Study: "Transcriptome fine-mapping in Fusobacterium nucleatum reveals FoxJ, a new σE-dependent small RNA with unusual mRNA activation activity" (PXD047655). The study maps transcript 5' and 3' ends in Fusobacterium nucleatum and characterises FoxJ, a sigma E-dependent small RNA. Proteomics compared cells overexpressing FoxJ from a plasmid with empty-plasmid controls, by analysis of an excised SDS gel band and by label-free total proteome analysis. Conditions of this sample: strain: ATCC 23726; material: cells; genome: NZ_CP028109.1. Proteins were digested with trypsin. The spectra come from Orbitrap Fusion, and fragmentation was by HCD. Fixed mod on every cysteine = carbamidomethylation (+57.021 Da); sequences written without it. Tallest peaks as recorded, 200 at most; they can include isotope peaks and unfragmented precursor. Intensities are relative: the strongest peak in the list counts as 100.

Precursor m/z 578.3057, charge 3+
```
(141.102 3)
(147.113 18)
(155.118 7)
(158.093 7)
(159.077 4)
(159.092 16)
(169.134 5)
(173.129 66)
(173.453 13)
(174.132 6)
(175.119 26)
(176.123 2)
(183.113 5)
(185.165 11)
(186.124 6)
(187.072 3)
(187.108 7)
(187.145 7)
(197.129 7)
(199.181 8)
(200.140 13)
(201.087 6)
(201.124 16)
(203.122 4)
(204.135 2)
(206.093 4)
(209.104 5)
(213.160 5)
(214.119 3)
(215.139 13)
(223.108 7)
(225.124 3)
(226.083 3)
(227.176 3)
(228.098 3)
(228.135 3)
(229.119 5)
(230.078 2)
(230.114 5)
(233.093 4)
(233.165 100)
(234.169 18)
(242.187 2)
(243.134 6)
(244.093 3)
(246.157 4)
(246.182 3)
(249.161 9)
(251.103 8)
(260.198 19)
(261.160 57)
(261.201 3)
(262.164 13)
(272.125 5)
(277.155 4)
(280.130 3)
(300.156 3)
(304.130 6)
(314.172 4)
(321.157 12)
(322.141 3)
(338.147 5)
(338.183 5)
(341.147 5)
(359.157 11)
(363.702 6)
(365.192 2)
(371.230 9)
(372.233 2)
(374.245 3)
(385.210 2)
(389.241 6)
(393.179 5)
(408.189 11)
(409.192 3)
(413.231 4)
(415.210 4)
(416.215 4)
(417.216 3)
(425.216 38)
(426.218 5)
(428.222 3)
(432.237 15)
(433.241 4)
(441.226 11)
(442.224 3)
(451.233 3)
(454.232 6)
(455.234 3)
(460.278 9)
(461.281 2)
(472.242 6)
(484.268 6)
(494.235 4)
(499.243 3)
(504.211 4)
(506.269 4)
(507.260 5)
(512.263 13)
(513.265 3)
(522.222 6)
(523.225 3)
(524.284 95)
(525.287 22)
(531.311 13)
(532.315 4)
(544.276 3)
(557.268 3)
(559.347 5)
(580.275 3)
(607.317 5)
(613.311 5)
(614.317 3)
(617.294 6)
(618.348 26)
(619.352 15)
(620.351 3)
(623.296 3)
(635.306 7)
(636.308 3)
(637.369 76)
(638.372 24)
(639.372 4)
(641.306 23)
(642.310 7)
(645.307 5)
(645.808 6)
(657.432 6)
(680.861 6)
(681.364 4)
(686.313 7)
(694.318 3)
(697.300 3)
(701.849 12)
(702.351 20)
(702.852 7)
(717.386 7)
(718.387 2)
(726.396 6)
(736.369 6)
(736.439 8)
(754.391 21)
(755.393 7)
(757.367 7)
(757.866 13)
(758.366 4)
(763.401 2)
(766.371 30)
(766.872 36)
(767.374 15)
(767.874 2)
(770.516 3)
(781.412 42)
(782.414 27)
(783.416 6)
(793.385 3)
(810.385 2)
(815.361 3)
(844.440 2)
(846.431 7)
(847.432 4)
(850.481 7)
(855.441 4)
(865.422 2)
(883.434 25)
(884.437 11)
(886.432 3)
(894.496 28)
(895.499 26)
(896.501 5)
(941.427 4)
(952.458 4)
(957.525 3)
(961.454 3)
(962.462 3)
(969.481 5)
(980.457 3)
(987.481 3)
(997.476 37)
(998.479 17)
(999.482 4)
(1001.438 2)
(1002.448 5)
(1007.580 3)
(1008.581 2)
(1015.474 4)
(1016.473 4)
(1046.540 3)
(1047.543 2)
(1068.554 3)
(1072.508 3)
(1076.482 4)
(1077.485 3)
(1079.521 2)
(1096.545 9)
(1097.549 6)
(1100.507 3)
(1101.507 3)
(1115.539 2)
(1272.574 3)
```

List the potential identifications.
FGVHAELENVIVSYR
Assignment confidence: firm, 99%
Also possible: none

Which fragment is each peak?
y1-NH3 (158.093), y1 (175.119), y1 isotope (176.123), int(AEL) (314.172), b6++ (321.157), int(HAE) (338.147), y2 (338.183), int(GVHA) (365.192), y3-NH3 (408.189), y3-NH3 isotope (409.192), a4 (413.231), y3 (425.216), y3 isotope (426.218), b4 (441.226), b8++ (442.224), int(HAEL) (451.233), a5 (484.268), b9++ (499.243), y4-H2O (506.269), y4-NH3 (507.260), b5 (512.263), b5 isotope (513.265), y4 (524.284), y4 isotope (525.287), a6 (613.311), a6 isotope (614.317), b6-H2O (623.296), y5 (637.369), y5 isotope (638.372), y5 2nd isotope (639.372), b6 (641.306), b6 isotope (642.310), a7 (726.396), y6 (736.439), b7 (754.391), b7 isotope (755.393), y7 (850.481), a8 (855.441), b8-H2O (865.422), b8 (883.434), b8 isotope (884.437), a9 (969.481), b9-NH3 (980.457), b9 (997.476), b9 isotope (998.479), b9 2nd isotope (999.482), a10 (1068.554), b10-NH3 (1079.521), b10 (1096.545), b10 isotope (1097.549)
Apparently also in the isolation window: SIELGRDDEWVWAR (3+), giving b2 (201.124), y2 (246.157), y3 (432.237), y5 (717.386), y6 (846.431), b8 (886.432), y7 (961.454), b9 (1015.474), y8 (1076.482)